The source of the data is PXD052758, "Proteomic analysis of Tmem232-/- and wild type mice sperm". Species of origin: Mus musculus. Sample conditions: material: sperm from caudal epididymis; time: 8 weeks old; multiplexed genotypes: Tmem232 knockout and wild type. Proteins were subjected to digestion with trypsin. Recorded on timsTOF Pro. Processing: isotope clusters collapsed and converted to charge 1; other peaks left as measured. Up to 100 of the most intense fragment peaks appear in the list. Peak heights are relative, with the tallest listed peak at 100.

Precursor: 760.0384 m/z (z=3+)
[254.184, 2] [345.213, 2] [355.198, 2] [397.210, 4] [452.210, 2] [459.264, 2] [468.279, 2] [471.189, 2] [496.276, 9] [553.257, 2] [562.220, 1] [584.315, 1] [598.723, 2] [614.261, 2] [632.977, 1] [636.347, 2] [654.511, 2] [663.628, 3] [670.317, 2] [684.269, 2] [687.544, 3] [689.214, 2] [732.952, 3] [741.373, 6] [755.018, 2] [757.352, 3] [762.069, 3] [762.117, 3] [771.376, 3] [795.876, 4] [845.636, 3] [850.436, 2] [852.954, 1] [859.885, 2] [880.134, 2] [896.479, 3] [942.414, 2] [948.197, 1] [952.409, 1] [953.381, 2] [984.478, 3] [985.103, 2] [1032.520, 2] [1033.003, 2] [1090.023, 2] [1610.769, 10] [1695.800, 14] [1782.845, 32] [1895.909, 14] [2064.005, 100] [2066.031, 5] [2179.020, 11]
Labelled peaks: {"1695.800": "y16", "1782.845": "y17", "1895.909": "y18", "2064.005": "y20", "1032.520": "y20++", "2179.020": "y21", "1090.023": "y21++", "496.276": "b5", "741.373": "b8", "795.876": "y15-H2O++", "468.279": "a5"}
Assignment: VDPAISSAGPAGSYRPYDEGLR
Confidence: possible, 50%